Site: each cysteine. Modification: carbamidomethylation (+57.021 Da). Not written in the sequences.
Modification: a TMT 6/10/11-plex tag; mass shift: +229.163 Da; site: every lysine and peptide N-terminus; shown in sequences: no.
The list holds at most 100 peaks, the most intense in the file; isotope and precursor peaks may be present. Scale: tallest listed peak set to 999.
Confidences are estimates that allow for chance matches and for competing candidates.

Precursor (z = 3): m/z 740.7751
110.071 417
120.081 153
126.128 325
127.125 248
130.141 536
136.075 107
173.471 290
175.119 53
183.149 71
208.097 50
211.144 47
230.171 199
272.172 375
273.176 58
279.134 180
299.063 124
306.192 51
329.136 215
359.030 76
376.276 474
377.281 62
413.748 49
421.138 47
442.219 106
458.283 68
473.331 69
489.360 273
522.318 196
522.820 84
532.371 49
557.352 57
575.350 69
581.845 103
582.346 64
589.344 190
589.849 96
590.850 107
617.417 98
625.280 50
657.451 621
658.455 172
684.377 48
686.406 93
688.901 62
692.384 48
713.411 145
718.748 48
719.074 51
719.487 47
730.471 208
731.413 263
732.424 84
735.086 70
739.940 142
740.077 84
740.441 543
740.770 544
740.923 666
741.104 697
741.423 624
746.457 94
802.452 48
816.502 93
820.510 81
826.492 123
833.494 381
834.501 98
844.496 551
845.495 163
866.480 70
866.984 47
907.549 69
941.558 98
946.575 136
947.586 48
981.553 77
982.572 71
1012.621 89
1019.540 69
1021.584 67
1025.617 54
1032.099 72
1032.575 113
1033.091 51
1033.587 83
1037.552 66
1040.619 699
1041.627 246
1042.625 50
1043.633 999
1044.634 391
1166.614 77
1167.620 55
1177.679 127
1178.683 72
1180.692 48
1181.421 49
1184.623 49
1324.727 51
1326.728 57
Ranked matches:
- LDVSSLPVHPLSEQIK (prob. 0.99)
Modified residues: only the fixed ones | Monoisotopic mass: 2219.2931 Da | Matched intensity: 60% | Cleavages seen: 13 of 15 | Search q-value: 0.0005 | From protein: Right handed beta helix domain-containing protein (CHLRE_09g401050v5, A0A2K3DCU8) | Position in protein: 1292-1307 | Taxon: Chlamydomonas reinhardtii | Measured neutral mass: 2219.303 Da | Stretches of unproven order: L1-D2
Peaks accounted for: 110.07 immonium H | 126.13 tag reporter | 127.13 tag reporter | 130.14 tag reporter | 183.15 int(LP-CO) | 211.14 int(LP) | 230.17 tag ion | 376.28 y1 | 377.28 y1 isotope | 458.28 b2 | 489.36 y2 | 522.32 y7^2 | 522.82 y7^2 isotope | 557.35 b3 | 581.85 y8-H2O^2 | 582.35 y8-H2O^2 isotope | 589.34 b9^2 | 589.85 b9^2 isotope | 590.85 y8^2 | 617.42 y3 | 688.90 y10^2 | 713.41 b5-H2O | 731.41 b5 | 735.09 precursor-NH3^3 | 740.77 precursor^3 | 741.10 precursor^3 isotope | 746.46 y4 | 802.45 b13^2 | 816.50 a6 | 826.49 b6-H2O | 833.49 y5 | 834.50 y5 isotope | 844.50 b6 | 845.50 b6 isotope | 866.48 b14^2 | 866.98 b14^2 isotope | 941.56 b7 | 946.58 y6 | 947.59 y6 isotope | 1012.62 a8 | 1025.62 y7-H2O | 1040.62 b8 | 1041.63 b8 isotope | 1042.63 b8 2nd isotope | 1043.63 y7 | 1044.63 y7 isotope | 1177.68 b9 | 1178.68 b9 isotope | 1180.69 y8

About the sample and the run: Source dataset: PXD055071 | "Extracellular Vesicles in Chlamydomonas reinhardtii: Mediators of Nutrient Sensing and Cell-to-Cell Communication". Species: Chlamydomonas reinhardtii. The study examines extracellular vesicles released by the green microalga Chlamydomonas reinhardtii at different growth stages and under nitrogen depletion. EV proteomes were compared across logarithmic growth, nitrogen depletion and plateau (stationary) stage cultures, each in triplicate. Conditions of this sample: material: extracellular vesicles from culture medium. Protease: trypsin. Acquired on Orbitrap Fusion with HCD.